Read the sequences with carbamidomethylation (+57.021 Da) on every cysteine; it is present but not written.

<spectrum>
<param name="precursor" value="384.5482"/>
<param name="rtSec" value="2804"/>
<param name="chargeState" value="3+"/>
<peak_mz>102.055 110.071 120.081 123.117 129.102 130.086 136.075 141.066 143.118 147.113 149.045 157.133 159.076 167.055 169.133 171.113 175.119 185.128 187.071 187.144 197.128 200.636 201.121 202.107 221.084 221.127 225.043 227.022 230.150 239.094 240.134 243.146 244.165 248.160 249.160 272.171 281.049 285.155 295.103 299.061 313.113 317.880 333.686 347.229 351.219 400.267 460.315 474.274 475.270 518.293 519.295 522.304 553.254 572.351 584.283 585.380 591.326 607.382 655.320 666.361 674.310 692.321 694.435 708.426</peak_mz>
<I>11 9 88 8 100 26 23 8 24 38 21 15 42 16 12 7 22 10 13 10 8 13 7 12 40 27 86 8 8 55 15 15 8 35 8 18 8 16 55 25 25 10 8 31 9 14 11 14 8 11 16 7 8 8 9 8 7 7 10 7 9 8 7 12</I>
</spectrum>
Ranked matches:
#1 DAEKTFIVTK: almost certain
Modifications: none
Calculated mass: 1150.6234 Da
Error: -0.5 ppm
Share of listed intensity explained: 36%
Backbone bonds with an ion: 7 of 9
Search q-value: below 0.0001
Organism: Bacteroides intestinalis
Neutral mass: 1150.623 Da
Stretches of unproven order: D1-A2, E3-K4
Ions assigned:
147.11 → y1 +K
248.16 → y2 +T
347.23 → y3 +V
460.32 → y4 +I
607.38 → y5 +F
708.43 → y6 +T
187.07 → b2 +DA
692.32 → b6
129.10 → y1-H2O
130.09 → y1-NH3
230.15 → y2-H2O
674.31 → b6-H2O
159.08 → a2
102.06 → imm E
120.08 → imm F

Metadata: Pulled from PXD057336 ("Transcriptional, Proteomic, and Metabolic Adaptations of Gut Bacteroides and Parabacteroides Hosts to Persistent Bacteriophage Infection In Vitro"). enzyme=trypsin. Run on Orbitrap Exploris 480, fragmented with HCD.